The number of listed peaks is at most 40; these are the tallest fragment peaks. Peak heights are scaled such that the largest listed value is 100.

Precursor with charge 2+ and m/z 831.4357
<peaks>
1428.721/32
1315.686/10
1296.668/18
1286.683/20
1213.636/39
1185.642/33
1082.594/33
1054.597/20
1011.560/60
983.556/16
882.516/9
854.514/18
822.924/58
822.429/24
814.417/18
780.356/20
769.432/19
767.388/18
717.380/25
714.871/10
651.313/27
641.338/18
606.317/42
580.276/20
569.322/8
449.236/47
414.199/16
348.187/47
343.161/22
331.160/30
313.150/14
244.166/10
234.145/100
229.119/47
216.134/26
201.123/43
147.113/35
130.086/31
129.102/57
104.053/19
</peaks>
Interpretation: VENAARKLEAMTNSK
ID confidence: near certain, 99%
Runners-up: -
Calculated mass: 1660.8567 Da
Mass error: +0.1 ppm
Matched intensity: 85%
Bond coverage: 12 of 14
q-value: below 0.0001
Organism: Mus musculus
Measured neutral mass: 1660.857 Da
Fragment ions:
m/z 104.053: immonium M
m/z 129.102: y1-18
m/z 130.086: y1-17
m/z 147.113: y1
m/z 201.123: a2
m/z 216.134: y2-18
m/z 229.119: b2
m/z 234.145: y2
m/z 331.160: y3-17
m/z 343.161: b3
m/z 348.187: y3
m/z 414.199: b4
m/z 449.236: y4
m/z 580.276: y5
m/z 641.338: b6
m/z 651.313: y6
m/z 714.871: b13^2
m/z 717.380: y13^2
m/z 769.432: b7
m/z 780.356: y7
m/z 822.429: precursor-18^2
m/z 822.924: precursor-17^2
m/z 882.516: b8
m/z 1011.560: b9
m/z 1054.597: a10
m/z 1082.594: b10
m/z 1185.642: a11
m/z 1213.636: b11
m/z 1296.668: b12-18
m/z 1428.721: b13

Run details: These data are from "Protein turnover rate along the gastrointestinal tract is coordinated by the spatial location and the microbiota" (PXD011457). The sample comes from Mus musculus. Conditions of this sample: fraction: SAX fraction pH 11. Protein digestion was performed with trypsin. Spectra were acquired by HCD fragmentation.